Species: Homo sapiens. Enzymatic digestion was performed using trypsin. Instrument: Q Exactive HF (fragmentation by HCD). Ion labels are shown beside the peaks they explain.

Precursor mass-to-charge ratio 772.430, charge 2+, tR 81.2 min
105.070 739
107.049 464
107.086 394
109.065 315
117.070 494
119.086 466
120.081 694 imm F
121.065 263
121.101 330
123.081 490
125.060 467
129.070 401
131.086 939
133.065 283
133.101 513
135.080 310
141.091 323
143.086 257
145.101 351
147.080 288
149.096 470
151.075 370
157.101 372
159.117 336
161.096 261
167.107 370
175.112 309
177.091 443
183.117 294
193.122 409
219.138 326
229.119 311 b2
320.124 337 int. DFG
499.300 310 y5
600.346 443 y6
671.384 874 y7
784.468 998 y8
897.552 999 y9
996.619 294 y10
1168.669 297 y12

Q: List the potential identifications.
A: LDFGDVLLATGGPLR
Reliability: firm
Not ruled out: none in contention

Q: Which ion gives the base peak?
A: That peak, m/z 897.552, is y9: the last 9 residues (LLATGGPLR), charge 1+.